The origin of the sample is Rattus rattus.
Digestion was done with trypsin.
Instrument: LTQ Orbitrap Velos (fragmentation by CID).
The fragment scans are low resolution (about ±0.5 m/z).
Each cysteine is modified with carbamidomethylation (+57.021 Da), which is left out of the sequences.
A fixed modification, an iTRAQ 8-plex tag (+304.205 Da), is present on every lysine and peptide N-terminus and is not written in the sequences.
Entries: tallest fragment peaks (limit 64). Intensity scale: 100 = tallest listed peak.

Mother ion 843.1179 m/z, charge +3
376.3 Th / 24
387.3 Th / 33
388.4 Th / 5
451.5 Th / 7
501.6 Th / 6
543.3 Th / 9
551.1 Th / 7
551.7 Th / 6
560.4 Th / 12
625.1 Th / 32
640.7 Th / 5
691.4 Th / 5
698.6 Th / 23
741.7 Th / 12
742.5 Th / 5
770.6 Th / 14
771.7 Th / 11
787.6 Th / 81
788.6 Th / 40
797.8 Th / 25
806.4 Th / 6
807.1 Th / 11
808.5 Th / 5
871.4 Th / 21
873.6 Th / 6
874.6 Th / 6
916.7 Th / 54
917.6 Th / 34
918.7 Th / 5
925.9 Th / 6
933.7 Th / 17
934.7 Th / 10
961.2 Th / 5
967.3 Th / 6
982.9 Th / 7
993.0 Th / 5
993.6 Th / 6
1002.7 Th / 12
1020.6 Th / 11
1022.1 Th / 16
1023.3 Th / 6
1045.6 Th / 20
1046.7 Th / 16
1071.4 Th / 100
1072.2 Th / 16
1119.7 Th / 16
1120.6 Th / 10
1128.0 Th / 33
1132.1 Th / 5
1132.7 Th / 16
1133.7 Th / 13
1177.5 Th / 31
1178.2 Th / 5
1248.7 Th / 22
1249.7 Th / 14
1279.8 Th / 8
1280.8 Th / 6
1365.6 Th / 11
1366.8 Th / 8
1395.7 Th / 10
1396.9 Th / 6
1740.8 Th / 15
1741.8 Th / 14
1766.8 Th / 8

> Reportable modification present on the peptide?
Negative.

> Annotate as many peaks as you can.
{"y3 +VLR": 387.3, "y4 +R": 543.3, "y10": 1248.7, "y10++": 625.1, "b1 +A": 376.3, "b5": 770.6, "b8 +AMF": 1119.7, "b8++": 560.4, "b9 +C": 1279.8, "b9++": 640.7, "b15++": 993.0, "b16++ +R": 1071.4, "b18++ +VL": 1177.5, "y7-NH3": 873.6, "a5": 742.5, "y3 M+1": 388.4, "y10 M+1": 1249.7, "b9 M+1": 1280.8}

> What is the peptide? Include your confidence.
AHSVAAMFCTWAPHLRVLR (confidence 99%)

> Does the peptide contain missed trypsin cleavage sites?
Yes; the enzyme missed 1, after R16.

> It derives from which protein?
RCG38529 (rCG_38529, A6KMD6, Rattus norvegicus), residues 16 to 34.